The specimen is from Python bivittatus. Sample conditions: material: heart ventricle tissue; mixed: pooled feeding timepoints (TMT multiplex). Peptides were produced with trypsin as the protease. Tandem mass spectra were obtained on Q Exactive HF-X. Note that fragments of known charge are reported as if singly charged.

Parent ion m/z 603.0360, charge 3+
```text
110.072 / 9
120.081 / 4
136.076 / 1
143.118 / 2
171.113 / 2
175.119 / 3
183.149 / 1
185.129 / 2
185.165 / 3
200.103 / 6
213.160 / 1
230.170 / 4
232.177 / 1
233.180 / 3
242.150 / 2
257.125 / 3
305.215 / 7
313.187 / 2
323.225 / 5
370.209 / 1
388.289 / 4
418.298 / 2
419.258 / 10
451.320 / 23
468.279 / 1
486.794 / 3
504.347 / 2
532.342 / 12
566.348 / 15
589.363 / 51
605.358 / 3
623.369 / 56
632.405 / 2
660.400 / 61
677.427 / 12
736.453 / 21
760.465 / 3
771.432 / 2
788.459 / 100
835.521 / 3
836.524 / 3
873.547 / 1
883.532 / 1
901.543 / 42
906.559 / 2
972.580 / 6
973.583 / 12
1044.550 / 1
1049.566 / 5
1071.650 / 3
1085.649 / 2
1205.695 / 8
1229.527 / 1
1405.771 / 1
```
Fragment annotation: 451.32 y1 | 566.35 y2 | 623.37 y3 | 736.45 y4 | 835.52 y5 | 906.56 y6 | 419.26 b1 | 532.34 b2 | 589.36 b3 | 660.40 b4 | 788.46 b5 | 901.54 b6 | 972.58 b7 | 1071.65 b8 | 605.36 y3-18 | 771.43 b5-17 | 883.53 b6-18 | 504.35 a2 | 632.41 a4 | 760.47 a5 | 873.55 a6 | 143.12 int(IG-28) | 171.11 int(IG) | 185.13 int(LA) | 185.17 int(VL-28) | 200.10 int(AQ) | 213.16 int(VL) | 242.15 int(QL) | 257.13 int(GAQ) | 313.19 int(AQL) | 370.21 int(IGAQ) | 305.22 intact tag
Peptide call: (tmtpro)-NIGAQLAVLGDK(tmtpro)
Probability correct: 99%
Alternative assignments: none in contention
Elemental formula: C68[13C]14H141N17[15N]4O23; Error: +0.1 ppm; Share of listed intensity explained: 84%; From protein: BH3-interacting domain death agonist (BID, A0A9F5J8D4); Species: Python bivittatus; Neutral mass: 1806.086 Da; Order not shown by the fragments: none